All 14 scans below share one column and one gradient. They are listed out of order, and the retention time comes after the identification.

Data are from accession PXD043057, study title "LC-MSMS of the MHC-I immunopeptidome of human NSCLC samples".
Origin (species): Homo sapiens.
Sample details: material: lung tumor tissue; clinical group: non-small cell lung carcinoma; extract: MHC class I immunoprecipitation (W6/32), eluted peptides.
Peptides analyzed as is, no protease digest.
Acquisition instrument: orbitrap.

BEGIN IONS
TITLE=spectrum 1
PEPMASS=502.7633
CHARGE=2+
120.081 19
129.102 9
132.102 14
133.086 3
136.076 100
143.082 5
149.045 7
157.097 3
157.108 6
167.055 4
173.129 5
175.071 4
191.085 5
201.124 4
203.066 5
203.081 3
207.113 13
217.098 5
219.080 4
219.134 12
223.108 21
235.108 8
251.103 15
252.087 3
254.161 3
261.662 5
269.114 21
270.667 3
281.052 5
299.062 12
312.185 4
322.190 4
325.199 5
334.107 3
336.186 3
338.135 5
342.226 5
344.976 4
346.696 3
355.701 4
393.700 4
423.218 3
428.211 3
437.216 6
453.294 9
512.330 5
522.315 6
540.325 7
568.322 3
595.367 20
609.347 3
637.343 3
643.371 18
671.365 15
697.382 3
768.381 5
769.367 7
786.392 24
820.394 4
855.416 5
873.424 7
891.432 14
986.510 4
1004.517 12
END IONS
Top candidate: RPAKSMDSL
Estimated confidence: firm, 99%
Explained peaks:
y1	132.102
y2-18	201.124
y2	219.134
b2	254.161
b5-18^2+	261.662
b5^2+	270.667
b3	325.199
internal SMD	334.107
b6^2+	336.186
b7^2+	393.700
b8-18^2+	428.211
b8^2+	437.216
b4	453.294
a5	512.330
b5-18	522.315
b5	540.325
a6	643.371
b6	671.365
b7-18	768.381
b7-17	769.367
b7	786.392
b8-18	855.416
b8	873.424
parent	1004.517
Elution time: 26.0 minutes

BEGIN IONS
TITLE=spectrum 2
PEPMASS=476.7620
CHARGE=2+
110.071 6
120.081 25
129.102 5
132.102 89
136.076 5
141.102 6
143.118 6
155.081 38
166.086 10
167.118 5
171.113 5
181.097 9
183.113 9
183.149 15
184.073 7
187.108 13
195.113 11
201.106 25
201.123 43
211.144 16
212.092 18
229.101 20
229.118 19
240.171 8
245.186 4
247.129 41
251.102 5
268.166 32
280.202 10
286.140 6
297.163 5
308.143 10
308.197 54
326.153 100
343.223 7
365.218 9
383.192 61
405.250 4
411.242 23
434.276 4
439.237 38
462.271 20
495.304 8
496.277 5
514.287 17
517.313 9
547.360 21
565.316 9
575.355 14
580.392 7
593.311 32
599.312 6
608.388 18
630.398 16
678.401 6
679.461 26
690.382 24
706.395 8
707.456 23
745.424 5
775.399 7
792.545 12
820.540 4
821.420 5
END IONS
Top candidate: MPPLPGLDL
Estimated confidence: firm, 99%
Explained peaks:
y1	132.102
a2	201.106
b2	229.101
y2-18	229.118
y2	247.129
internal LPG	268.166
internal GLD	286.140
b3-18	308.143
internal PPL	308.197
b3	326.153
internal PLPG	365.218
internal PGLD	383.192
internal PPLP	405.250
a4	411.242
b4	439.237
internal PPLPG	462.271
y5-18	496.277
y5	514.287
a6	565.316
internal PPLPGL	575.355
b6	593.311
a7	678.401
b7	706.395
b8	821.420
Elution time: 78.0 minutes

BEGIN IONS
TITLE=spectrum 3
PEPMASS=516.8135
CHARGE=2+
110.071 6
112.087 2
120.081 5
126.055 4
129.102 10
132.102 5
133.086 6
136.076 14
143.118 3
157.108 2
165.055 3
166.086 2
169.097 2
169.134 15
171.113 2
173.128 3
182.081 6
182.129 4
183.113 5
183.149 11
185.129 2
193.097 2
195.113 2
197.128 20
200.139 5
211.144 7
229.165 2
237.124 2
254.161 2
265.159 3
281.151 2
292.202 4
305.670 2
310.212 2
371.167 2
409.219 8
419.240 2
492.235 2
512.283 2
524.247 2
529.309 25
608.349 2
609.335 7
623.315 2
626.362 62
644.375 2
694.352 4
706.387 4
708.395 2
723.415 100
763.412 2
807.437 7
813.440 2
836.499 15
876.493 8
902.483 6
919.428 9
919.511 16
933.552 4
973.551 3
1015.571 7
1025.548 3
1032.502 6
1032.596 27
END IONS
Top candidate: VPLPPPGRSL
Estimated confidence: firm, 99%
Explained peaks:
imm R-17	112.087
y1	132.102
a2	169.134
internal PL-28	183.149
internal PP	195.113
b2	197.128
internal PL	211.144
y5^2+	265.159
b3-18	292.202
b3	310.212
y5-17	512.283
y5	529.309
y6-18	608.349
y6-17	609.335
y6	626.362
y7-17	706.387
y7	723.415
y8	836.499
y9	933.552
Probably mixed in: QVLAVDARY (2+, m/z 517.78): y1 182.081, y3 409.219, y4 524.247, y5 623.315, y6 694.352, y7 807.437
Elution time: 41.0 minutes

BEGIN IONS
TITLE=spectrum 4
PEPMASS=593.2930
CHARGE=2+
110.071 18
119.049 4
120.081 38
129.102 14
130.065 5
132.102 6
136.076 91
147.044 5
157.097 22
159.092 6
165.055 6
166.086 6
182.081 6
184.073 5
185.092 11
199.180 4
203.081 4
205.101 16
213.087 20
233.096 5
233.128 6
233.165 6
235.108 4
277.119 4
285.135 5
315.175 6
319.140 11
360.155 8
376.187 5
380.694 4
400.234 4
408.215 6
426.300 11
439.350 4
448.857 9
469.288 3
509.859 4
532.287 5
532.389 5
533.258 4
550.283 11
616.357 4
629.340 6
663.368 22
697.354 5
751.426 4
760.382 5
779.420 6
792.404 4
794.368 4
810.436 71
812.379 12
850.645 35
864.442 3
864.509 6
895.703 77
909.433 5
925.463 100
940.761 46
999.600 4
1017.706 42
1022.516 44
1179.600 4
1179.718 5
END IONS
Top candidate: YPDFLRMML
Estimated confidence: firm, 99%
Explained peaks:
imm F	120.081
y1	132.102
imm Y	136.076
internal PD-28	185.092
internal PD	213.087
a2	233.128
internal PDF	360.155
internal DFL	376.187
internal DFLR	532.287
y4-17	533.258
y4	550.283
internal PDFLR	629.340
y5	663.368
internal PDFLRM	760.382
b6	792.404
y6	810.436
y7	925.463
y8	1022.516
Elution time: 89.8 minutes

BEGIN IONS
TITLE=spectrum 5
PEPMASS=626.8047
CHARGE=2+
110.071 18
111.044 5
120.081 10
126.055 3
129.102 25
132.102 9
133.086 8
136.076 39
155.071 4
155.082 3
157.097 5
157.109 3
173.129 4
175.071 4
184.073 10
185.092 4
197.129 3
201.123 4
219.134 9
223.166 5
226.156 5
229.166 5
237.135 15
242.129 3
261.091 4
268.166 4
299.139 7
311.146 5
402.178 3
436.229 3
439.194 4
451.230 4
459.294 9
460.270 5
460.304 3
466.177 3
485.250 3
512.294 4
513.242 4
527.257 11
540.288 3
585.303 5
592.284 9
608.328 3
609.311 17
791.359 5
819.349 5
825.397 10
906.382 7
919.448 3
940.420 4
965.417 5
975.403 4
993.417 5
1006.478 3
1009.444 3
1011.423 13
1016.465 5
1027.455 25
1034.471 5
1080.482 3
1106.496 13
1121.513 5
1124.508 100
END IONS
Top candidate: KPSDRMTMSSL
Estimated confidence: firm, 99%
Explained peaks:
y1	132.102
y2-18	201.123
y2	219.134
b2	226.156
y7	825.397
y8	940.420
a9	1006.478
y9-18	1009.444
b9-18	1016.465
y9	1027.455
b9	1034.471
y10-18	1106.496
b10	1121.513
y10	1124.508
Elution time: 40.1 minutes

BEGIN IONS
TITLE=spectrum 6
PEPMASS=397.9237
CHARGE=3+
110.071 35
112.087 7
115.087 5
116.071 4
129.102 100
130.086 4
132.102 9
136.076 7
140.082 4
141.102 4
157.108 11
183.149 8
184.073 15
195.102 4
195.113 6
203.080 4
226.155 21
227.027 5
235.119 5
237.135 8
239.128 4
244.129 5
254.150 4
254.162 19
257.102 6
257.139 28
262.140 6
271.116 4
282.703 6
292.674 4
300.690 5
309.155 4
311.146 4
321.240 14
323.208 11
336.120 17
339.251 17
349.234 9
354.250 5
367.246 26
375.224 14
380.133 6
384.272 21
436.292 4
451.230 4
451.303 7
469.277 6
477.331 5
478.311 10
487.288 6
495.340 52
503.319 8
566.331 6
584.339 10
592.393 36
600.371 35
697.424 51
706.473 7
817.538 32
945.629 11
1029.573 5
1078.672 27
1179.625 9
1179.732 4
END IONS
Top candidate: RPIKPPKKDL
Estimated confidence: firm, 99%
Explained peaks:
imm R-17	112.087
y1	132.102
internal PP	195.113
internal KP	226.155
b2-17	237.135
internal KD	244.129
b2	254.162
y5^2+	300.690
internal KPP	323.208
a3	339.251
b3-18	349.234
internal PKK	354.250
b3	367.246
y3	375.224
internal PIKP	436.292
internal KPPK	451.303
internal PKKD	469.277
b4-18	477.331
b4-17	478.311
b4	495.340
y4	503.319
internal PPKKD	566.331
b5	592.393
y5	600.371
y6	697.424
b7	817.538
b8	945.629
Elution time: 16.9 minutes

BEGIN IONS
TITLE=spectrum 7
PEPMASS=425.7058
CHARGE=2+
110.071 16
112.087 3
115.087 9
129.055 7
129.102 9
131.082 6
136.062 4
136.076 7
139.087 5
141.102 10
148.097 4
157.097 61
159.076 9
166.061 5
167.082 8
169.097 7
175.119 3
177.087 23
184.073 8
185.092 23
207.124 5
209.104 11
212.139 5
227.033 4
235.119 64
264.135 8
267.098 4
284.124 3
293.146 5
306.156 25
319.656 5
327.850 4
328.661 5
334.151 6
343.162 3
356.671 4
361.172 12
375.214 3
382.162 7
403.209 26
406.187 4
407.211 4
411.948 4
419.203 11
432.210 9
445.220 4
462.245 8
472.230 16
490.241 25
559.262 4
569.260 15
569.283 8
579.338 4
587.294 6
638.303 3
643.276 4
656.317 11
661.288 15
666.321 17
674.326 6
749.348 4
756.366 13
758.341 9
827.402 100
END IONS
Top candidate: SPPHAPSSA
Estimated confidence: firm, 99%
Explained peaks:
imm H	110.071
a2	157.097
y2-18	159.076
b2-18	167.082
y2	177.087
b2	185.092
b3-18	264.135
internal PHA	306.156
b7-18^2+	328.661
y4-18	343.162
y4	361.172
internal PPHA	403.209
b4	419.203
y5	432.210
a5	462.245
b5-18	472.230
b5	490.241
b6-18	569.283
b6	587.294
b7-18	656.317
y7	666.321
b7	674.326
Elution time: 14.8 minutes

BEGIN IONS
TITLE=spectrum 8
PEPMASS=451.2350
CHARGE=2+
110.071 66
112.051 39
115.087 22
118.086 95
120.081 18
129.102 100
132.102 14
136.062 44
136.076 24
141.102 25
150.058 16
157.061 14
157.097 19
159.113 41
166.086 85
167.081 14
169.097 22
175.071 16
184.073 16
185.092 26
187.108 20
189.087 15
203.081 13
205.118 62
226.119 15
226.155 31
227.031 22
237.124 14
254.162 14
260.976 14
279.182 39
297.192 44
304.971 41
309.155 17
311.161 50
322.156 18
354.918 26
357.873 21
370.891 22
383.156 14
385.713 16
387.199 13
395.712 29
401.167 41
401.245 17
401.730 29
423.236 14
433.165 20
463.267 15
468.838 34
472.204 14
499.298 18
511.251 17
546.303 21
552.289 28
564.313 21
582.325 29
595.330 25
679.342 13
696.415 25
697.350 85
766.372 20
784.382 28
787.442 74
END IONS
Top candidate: KPAPSTDSV
Estimated confidence: firm, 99%
Explained peaks:
y1	118.086
y2-18	187.108
y2	205.118
b2	226.155
b3-18	279.182
b3	297.192
internal PSTD	401.167
b5-18	463.267
b6-18	564.313
b6	582.325
b7-18	679.342
b7	697.350
b8-18	766.372
b8	784.382
Elution time: 17.0 minutes

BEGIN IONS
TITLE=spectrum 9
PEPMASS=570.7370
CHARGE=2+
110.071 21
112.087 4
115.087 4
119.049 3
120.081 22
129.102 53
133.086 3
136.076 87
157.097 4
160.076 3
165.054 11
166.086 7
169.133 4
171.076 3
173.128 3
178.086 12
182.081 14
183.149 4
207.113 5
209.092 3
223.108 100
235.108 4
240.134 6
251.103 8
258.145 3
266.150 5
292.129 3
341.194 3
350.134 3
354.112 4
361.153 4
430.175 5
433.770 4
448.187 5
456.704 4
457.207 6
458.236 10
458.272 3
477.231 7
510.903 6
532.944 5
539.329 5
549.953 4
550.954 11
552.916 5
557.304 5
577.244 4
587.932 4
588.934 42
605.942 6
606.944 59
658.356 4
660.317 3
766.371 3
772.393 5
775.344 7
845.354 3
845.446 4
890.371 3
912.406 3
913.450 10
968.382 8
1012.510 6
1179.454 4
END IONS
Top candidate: SYCEKSFNY
Estimated confidence: good, 90%
Explained peaks:
imm F	120.081
imm Y	136.076
y1	182.081
a2	223.108
b2	251.103
b3	354.112
internal CEK	361.153
internal CEKS	448.187
b7	845.354
y7	890.371
Elution time: 39.3 minutes

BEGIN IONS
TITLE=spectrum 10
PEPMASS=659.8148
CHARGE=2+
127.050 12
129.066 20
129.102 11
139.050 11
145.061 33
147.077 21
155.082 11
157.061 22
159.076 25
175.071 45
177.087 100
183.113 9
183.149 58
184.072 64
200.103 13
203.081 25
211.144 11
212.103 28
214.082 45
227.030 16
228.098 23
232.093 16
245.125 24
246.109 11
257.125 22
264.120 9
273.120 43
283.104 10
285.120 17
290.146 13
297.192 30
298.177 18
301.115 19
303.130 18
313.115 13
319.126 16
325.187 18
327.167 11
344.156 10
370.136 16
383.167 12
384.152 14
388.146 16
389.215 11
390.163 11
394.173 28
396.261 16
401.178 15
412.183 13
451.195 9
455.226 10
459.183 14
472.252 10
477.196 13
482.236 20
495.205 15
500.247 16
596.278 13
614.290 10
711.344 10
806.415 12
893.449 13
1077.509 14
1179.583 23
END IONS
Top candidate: GSGAQVGGPISSGSSA
Estimated confidence: firm, 99%
Explained peaks:
b2-18	127.050
b2	145.061
y2-18	159.076
y2	177.087
b3-18	184.072
internal GGP	212.103
internal SSG-18	214.082
internal SSG	232.093
a4	245.125
y3-18	246.109
internal GAQ	257.125
y3	264.120
b4	273.120
internal PIS	298.177
y4-18	303.130
internal SSGS	319.126
internal GGPI	325.187
internal SGAQ	344.156
b5-18	383.167
b5-17	384.152
y5-18	390.163
b5	401.178
a6	472.252
y6-18	477.196
b6-18	482.236
y6	495.205
b6	500.247
b8-18	596.278
b8	614.290
b9	711.344
b10-18	806.415
b11-18	893.449
Elution time: 26.3 minutes

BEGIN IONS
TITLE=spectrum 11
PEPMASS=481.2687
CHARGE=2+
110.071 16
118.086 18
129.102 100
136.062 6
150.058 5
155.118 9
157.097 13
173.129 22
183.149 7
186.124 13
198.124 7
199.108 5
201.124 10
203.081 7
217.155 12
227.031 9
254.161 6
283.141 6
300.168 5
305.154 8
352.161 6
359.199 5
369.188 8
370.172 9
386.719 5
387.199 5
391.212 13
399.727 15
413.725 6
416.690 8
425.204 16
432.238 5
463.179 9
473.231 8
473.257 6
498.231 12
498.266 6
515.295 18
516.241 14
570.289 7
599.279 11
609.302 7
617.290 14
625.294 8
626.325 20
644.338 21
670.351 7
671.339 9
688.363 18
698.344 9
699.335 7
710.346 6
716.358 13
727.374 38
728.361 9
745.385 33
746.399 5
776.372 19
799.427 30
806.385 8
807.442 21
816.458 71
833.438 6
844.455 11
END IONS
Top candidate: KSNGKETVV
Estimated confidence: firm, 99%
Explained peaks:
y1	118.086
b2-18	198.124
b2-17	199.108
y2	217.155
internal NGK	300.168
b4-18	369.188
b4-17	370.172
b4	387.199
b8-18^2+	413.725
b5-17	498.266
b5	515.295
b6-18	626.325
b6	644.338
b7-18	727.374
b7-17	728.361
b7	745.385
y7	746.399
a8	816.458
y8	833.438
b8	844.455
Elution time: 16.0 minutes

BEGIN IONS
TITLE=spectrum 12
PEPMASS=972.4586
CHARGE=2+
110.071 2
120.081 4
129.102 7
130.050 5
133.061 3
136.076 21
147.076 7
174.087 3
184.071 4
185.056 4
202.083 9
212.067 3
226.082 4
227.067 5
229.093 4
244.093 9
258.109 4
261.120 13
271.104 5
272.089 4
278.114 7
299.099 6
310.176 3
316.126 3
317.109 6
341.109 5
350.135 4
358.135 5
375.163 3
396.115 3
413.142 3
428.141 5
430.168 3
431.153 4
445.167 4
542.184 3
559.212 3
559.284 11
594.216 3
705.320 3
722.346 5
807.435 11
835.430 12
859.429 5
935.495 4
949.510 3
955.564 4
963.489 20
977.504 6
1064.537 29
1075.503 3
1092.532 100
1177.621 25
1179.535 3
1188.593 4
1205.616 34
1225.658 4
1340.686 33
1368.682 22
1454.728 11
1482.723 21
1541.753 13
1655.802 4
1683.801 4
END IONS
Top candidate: DSSIRYLQEIYNSNNQ
Estimated confidence: firm, 99%
Explained peaks:
y1-17	130.050
imm Y	136.076
y1	147.076
internal NS-28	174.087
internal NS-18	184.071
b2-18	185.056
internal NS	202.083
internal NN	229.093
y2-17	244.093
internal QE	258.109
y2	261.120
b3-18	272.089
internal YN	278.114
internal NSN	316.126
y3-17	358.135
y3	375.163
internal NSNN	430.168
y4-17	445.167
y5-17	559.212
b5	559.284
b6-17	705.320
b6	722.346
a7	807.435
b7	835.430
a8	935.495
b8	963.489
a9	1064.537
b9-17	1075.503
b9	1092.532
a10	1177.621
b10-17	1188.593
b10	1205.616
a11	1340.686
b11	1368.682
a12	1454.728
b12	1482.723
a14	1655.802
b14	1683.801
Elution time: 57.3 minutes

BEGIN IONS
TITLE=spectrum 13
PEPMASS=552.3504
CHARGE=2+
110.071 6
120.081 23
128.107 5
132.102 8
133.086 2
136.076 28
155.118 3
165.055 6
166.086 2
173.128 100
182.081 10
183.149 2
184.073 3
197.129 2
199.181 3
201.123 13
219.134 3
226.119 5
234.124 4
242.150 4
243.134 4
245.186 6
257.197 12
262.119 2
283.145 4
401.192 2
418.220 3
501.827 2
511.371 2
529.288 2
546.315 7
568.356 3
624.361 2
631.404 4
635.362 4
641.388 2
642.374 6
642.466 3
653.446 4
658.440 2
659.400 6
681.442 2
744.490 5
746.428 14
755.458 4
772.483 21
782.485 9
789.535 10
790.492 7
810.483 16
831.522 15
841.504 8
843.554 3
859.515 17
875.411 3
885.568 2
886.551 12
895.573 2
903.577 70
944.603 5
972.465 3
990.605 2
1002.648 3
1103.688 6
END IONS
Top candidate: TVNFRKLLL
Estimated confidence: firm, 99%
Explained peaks:
imm F	120.081
y1	132.102
a2	173.128
b2	201.123
internal NF-28	234.124
y2	245.186
internal NF	262.119
internal NFR	418.220
y8^2+	501.827
internal RKLL	511.371
internal NFRK	546.315
y5	642.466
b6	746.428
y6	789.535
a7	831.522
b7-18	841.504
b7	859.515
y7-17	886.551
y7	903.577
y8	1002.648
parent	1103.688
Elution time: 65.7 minutes

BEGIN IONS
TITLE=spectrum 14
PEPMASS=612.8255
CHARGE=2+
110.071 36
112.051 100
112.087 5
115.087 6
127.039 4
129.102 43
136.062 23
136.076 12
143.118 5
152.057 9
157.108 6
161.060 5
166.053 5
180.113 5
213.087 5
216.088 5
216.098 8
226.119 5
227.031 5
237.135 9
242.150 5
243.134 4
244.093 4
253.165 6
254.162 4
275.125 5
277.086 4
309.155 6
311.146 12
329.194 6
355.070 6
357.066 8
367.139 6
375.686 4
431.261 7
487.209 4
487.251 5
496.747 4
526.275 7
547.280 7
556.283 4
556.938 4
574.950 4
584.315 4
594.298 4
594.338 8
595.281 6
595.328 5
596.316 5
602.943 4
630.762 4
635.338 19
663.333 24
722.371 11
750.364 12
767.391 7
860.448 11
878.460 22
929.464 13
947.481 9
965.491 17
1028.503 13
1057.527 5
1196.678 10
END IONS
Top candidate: RPSQGHSKSQL
Estimated confidence: firm, 99%
Explained peaks:
imm H	110.071
imm R-17	112.087
b2-17	237.135
y2-18	242.150
y2-17	243.134
b2	254.162
b7^2+	375.686
b5	526.275
b10^2+	547.280
a6	635.338
b6	663.333
a7	722.371
b7	750.364
b8-18	860.448
b8	878.460
b9-18	947.481
b9	965.491
Elution time: 13.0 minutes